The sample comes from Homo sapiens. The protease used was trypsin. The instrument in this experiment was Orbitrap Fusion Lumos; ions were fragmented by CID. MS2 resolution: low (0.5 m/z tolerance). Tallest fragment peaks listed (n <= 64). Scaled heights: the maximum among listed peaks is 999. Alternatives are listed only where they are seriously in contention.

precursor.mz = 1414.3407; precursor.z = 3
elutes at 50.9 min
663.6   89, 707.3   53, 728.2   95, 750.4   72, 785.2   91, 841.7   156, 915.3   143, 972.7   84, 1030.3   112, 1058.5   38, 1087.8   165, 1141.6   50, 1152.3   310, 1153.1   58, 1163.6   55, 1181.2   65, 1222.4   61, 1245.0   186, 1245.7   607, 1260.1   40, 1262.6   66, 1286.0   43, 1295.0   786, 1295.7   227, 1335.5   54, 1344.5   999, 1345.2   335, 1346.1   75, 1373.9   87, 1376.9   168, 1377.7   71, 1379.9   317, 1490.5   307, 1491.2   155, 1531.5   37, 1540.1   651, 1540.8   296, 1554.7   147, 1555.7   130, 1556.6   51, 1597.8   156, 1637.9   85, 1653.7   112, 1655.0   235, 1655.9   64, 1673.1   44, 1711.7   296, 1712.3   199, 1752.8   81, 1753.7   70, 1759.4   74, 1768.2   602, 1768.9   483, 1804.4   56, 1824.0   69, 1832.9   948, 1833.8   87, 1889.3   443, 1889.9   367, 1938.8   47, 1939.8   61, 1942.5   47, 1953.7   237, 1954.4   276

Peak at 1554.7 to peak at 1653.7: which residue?
The gap amounts to 99.0; the matching residue is valine (V) at residue mass 99.1.

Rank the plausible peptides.
(+229.16)-ELYDFAK(+229.16)ENIM(+15.99)DDDEGEVVEYVDDLLELEETS
Match probability: 99%

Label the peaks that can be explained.
b7++ 663.6; y6+ 707.3; b8++ 728.2; b4+ 750.4; b9++ 785.2; b10++ 841.7; b11++ 915.3; b12++ 972.7; b13++ 1030.3; b14++ 1087.8; b15++ 1152.3; y10+ 1163.6; b17++ 1245.0; y11+ 1262.6; b18++ 1295.0; b19++ 1344.5; b21++ 1490.5; b22++ 1540.1; y13+ 1554.7; y13+ M+1 1555.7; y14+ 1653.7; b24++ 1655.0; y27++ 1673.1; b25++ 1711.7; y15+ 1752.8; y15+ M+1 1753.7; b26++ 1768.2; b28++ 1889.3; y17+ 1938.8; y17+ M+1 1939.8; b29++ 1953.7